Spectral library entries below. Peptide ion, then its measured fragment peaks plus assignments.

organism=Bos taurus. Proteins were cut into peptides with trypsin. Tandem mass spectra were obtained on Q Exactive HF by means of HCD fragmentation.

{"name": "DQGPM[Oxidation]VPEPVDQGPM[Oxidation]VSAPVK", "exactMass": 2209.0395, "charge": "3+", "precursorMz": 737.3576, "peaks": [[215.9222, 999], [644.2706, 646, "b6"], [870.3635, 552, "b8"], [901.4863, 510, "y9"], [199.1808, 479], [422.7334, 451, "y8^2"], [992.4564, 446], [1144.5706, 415, "y11"], [343.2344, 386, "y3"], [501.3038, 373, "y5"], [844.4625, 366, "y8"], [671.3472, 355, "y13^2 13C"], [312.1551, 336, "int PVD"], [244.0919, 307, "b2"], [627.2527, 300, "b6-NH3"], [670.8494, 300, "y13^2"], [787.4016, 297], [451.2418, 280, "y9^2"], [902.4781, 260], [927.9274, 252], [147.1125, 250, "y1"], [227.1758, 241], [324.1544, 224, "int PEP"], [837.4826, 220, "y9-CH4SO"], [197.1282, 211, "int VP"], [484.2184, 211], [169.1331, 198, "int VP-CO"], [983.9622, 195], [1066.4900, 194, "b10"], [538.2520, 176, "int PEPVD"], [227.1030, 175, "int PE"], [401.1829, 165, "int GPM[Oxidation]V"], [918.4338, 165], [984.4485, 161], [600.3681, 153, "y6"], [783.8973, 148, "y15^2"], [1048.9884, 146], [414.2715, 144, "y4"], [626.2591, 142, "b6-H2O"], [1107.4678, 141], [788.3946, 138], [302.1161, 133, "int GPM[Oxidation]"], [413.1514, 131], [344.1643, 127, "int PM[Oxidation]V"], [728.8607, 127], [706.3080, 127], [1031.5281, 126], [855.9080, 123], [303.9719, 120], [780.4651, 120, "y8-CH4SO"], [1029.5328, 119, "y10"], [440.2152, 117, "int PVDQ"], [580.2682, 114], [671.8301, 114], [1080.5642, 113, "y11-CH4SO"], [983.4531, 110], [1058.5134, 109], [806.3615, 109], [545.2039, 107, "b5"], [720.3491, 105], [955.4792, 104, "y18^2"], [1040.5066, 104], [1012.5054, 102, "y10-NH3"], [971.4658, 99]]}
Est. probability: 0.99

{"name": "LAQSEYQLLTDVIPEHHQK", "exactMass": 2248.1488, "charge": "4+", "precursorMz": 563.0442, "peaks": [[489.2728, 999], [775.3846, 394, "y6"], [215.9183, 377], [880.4854, 368], [488.7705, 343], [215.8857, 335], [716.4191, 245], [879.4828, 240], [217.1316, 237], [303.9902, 173], [316.1508, 152], [541.7523, 144], [602.3109, 143, "y10^2"], [201.1240, 139], [977.5369, 135], [245.1290, 130], [888.4646, 120, "y7"], [217.1691, 118], [147.1126, 116, "y1"], [388.1971, 109, "y6^2"], [261.1244, 108], [233.1285, 105], [551.7856, 102, "y9^2"], [217.0821, 100], [157.1333, 91, "a2"], [603.3284, 87], [604.3405, 87], [217.1868, 72], [529.2610, 71, "b5"], [429.2371, 70], [215.8621, 69], [820.3810, 66, "b7"], [1018.2152, 66], [684.0146, 66], [715.3912, 64, "y12^2"], [185.1290, 63, "b2"], [659.3613, 62], [197.1290, 62], [976.5547, 61], [549.2863, 61, "y4"], [1519.5984, 61], [440.7473, 60], [559.8928, 60], [217.2307, 59], [249.1618, 58], [185.1650, 57], [1390.3958, 56], [865.4808, 54], [215.9648, 54], [215.9420, 52], [278.8582, 50], [579.3291, 49], [465.7096, 49], [167.1939, 43]]}
Est. probability: 0.99

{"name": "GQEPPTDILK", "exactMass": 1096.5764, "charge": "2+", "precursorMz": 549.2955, "peaks": [[783.4602, 999, "y7"], [186.0872, 610, "b2"], [169.0607, 313, "b2-NH3"], [185.1646, 299], [392.2341, 291, "y7^2"], [251.1489, 232], [686.4100, 225, "y6"], [216.0160, 224], [885.3715, 216], [894.4937, 212, "y8-H2O"], [912.5077, 176, "y8"], [147.1125, 156, "y1"], [634.3231, 153], [315.1284, 143, "b3"], [213.1593, 118], [635.3037, 116], [244.0927, 110], [298.1015, 103, "b3-NH3"], [853.4899, 88], [740.4100, 86], [524.2715, 83, "int PPTDI"], [281.0775, 80], [141.0657, 79], [241.0815, 77], [848.4171, 77], [493.2426, 76], [770.3483, 72], [216.0423, 72], [191.1180, 71], [223.1551, 71], [234.1233, 70], [411.1871, 69, "int PPTD"], [175.1187, 67], [765.4462, 64, "y7-H2O"], [249.1598, 61], [166.0607, 61], [152.0347, 60], [493.7328, 58], [999.4456, 56], [878.4033, 55], [637.3548, 55, "int PPTDIL"], [262.1375, 53], [522.2204, 51], [181.0974, 51], [655.3612, 51], [197.1282, 50], [496.7649, 50], [849.3939, 49], [216.0984, 49], [998.4575, 48], [350.2181, 47], [749.3427, 47], [739.4049, 46], [531.7723, 46], [343.7081, 45, "y6^2"], [335.1741, 45], [303.9685, 43], [482.7683, 43], [294.1799, 43], [373.2800, 41, "y3"], [540.2785, 40], [868.3469, 40], [603.3523, 40], [771.3384, 40]]}
Est. probability: 0.99

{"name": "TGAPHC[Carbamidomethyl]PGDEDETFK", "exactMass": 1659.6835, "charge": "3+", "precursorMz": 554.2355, "peaks": [[439.2074, 999], [560.2815, 962], [159.0762, 702, "b2"], [147.1122, 610, "y1"], [244.0911, 583], [778.3487, 547], [303.9805, 546], [438.7062, 535], [260.0871, 533], [235.1186, 454], [1037.4391, 448, "y9"], [652.2941, 429], [303.1784, 363], [175.1190, 341], [651.2909, 339], [225.0979, 324], [716.2946, 313, "y12^2"], [187.0705, 295], [432.2170, 293], [430.6948, 280], [226.1177, 278], [719.3580, 276], [779.3400, 260], [909.4269, 252], [877.3975, 246], [761.3236, 234], [866.4539, 227], [173.0915, 225], [1197.4668, 222, "y10"], [750.3354, 220, "y6-H2O"], [310.1761, 214], [780.3528, 209], [650.2890, 205], [312.1789, 198], [878.4153, 194], [503.2569, 191], [201.0867, 185], [849.3705, 175], [294.1791, 175, "y2"], [203.0674, 174], [668.2705, 170], [691.2972, 169], [242.1505, 161], [185.0559, 155], [212.1025, 155, "b3-H2O"], [315.1325, 153], [899.4085, 150], [867.4407, 148], [230.1133, 141, "b3"], [1010.4683, 137], [430.1964, 136], [1544.1152, 135], [546.2795, 133], [527.5456, 132], [181.7346, 131], [144.7579, 127], [639.3030, 125, "y5"], [537.2521, 118], [246.3288, 114], [276.1688, 105, "y2-H2O"]]}
Est. probability: 0.99